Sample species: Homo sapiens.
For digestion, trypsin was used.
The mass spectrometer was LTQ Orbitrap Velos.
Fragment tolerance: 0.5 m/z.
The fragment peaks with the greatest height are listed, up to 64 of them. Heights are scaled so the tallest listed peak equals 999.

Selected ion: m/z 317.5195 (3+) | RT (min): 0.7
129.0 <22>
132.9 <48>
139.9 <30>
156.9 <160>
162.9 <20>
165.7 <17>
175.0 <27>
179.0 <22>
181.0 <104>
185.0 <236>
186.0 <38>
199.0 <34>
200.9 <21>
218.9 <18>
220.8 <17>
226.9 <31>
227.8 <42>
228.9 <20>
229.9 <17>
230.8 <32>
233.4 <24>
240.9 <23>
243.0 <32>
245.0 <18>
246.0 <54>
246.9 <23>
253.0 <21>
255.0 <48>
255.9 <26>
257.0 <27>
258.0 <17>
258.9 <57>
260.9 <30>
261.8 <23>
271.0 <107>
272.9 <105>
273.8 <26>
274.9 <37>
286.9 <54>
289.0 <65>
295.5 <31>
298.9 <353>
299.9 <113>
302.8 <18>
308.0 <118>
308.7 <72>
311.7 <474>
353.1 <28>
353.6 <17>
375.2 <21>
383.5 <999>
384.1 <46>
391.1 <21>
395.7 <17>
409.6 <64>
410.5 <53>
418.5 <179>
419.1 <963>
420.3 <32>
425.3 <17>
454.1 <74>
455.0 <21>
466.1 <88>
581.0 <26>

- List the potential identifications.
  LAGKPTHIN 0.95

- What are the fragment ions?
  {"132.9": "y1", "156.9": "a2", "185.0": "b2", "246.0": "y2", "311.7": "p-H2O+++", "383.5": "y7++", "419.1": "y8++", "466.1": "y4-H2O"}

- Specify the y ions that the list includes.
  y1, y2, y7 and y8.

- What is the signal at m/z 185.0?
  You are looking at b2 at m/z 185.0, which corresponds to the first 2 residues (LA), charge 1+.